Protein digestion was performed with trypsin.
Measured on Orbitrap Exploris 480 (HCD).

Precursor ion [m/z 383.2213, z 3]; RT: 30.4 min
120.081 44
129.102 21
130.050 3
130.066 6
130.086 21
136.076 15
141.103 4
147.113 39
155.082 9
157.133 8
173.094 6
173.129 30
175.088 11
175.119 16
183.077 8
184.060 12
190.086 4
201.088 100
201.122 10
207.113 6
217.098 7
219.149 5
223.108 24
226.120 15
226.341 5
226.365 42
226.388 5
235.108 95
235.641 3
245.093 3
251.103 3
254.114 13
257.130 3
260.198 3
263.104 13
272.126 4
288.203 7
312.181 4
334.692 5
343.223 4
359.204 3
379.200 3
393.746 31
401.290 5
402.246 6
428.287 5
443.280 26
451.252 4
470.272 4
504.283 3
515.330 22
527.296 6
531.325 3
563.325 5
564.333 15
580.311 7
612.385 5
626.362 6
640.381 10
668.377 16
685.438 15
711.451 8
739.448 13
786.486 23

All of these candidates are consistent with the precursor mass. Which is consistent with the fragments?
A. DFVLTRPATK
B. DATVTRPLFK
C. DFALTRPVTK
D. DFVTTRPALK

It's D: DFVTTRPALK. The number of matched b and y ions is 5 for A, 1 for B, 3 for C and 9 for D.

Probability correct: 99%
Fragment assignments: 120.081 imm(F), 129.102 y1-18, 130.086 y1-17, 147.113 y1, 235.108 a2, 245.093 b2-18, 260.198 y2, 263.104 b2, 343.223 y6^2, 359.204 internal-TTR, 393.746 y7^2, 428.287 y4, 443.280 y8^2, 685.438 y6, 786.486 y7